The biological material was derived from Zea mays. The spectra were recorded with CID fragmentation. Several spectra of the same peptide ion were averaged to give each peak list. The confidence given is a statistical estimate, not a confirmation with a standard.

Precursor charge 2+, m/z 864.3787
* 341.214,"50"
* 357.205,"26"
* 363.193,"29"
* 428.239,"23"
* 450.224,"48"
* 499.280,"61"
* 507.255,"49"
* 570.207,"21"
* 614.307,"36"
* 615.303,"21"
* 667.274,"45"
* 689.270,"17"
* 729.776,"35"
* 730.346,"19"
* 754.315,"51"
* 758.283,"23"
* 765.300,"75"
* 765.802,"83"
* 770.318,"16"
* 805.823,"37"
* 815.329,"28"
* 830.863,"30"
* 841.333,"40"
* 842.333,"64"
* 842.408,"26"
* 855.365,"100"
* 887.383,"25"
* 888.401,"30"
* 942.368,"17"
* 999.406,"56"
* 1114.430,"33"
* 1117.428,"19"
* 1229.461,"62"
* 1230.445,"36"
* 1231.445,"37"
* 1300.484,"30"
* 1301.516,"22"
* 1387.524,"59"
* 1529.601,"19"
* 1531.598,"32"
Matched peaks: 363.193 (y3 +STR), 450.224 (y4 +S), 507.255 (y5 +G), 667.274 (y6 +C[+57.0215]), 754.315 (y7 +S), 841.333 (y8 +S), 942.368 (y9 +T), 999.406 (y10 +G), 1114.430 (y11 +D), 1229.461 (y12 +D), 1300.484 (y13 +A), 1387.524 (y14 +S), 729.776 (y15^2+ +A), 1529.601 (y16 +A), 765.300 (y16^2+), 341.214 (b4), 428.239 (b5 +S), 499.280 (b6 +A), 614.307 (b7 +D), 887.383 (b10 +DGT), 805.823 (y17-H2O^2+), 855.365 (prec-H2O^2+), 615.303 (b7 iso1), 765.802 (y16^2+ iso1), 1230.445 (y12 iso1), 1231.445 (y12 iso2)
Ranking: {"VVAASADDGTSSC[+57.0215]GSSTR": "99%"}
Modified residues: carbamidomethylation on C13
Calculated monoisotopic mass: 1726.7428 Da
Explained intensity: 76%
Order not fixed by the main ion series: S16-R18